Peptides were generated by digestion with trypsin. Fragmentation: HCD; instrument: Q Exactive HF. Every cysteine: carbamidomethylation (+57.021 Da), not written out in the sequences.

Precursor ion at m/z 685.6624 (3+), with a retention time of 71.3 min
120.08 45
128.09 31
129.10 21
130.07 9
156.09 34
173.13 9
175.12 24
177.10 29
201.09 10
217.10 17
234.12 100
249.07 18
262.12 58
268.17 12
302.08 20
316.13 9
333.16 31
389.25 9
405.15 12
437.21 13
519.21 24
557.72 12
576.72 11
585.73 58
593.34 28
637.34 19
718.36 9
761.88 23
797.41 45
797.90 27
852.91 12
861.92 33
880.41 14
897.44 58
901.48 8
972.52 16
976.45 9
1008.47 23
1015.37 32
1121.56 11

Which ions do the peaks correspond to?
y1 at 175.12, y3 at 437.21, y5 at 637.34, y7 at 880.41, y8 at 1008.47, y9 at 1121.56, y12^2 at 718.36, y13^2 at 761.88, y14^2 at 797.41, y15^2 at 861.92, y16^2 at 897.44, b2 at 262.12, b3 at 333.16, y15-H2O^2 at 852.91, b3-NH3 at 316.13, a2 at 234.12, int(AE) at 201.09, immonium F at 120.08

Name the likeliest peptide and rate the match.
NFAEASGEKIQNESIFDR
Estimated probability: 99%

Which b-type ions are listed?
b2 and b3.

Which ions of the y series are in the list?
y1, y3, y5, y7, y8, y9, y12, y13, y14, y15 and y16.

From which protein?
Chaperone protein DnaJ (dnaJ, A0A3S6QPG2, Liquorilactobacillus hordei), residues 357 to 374.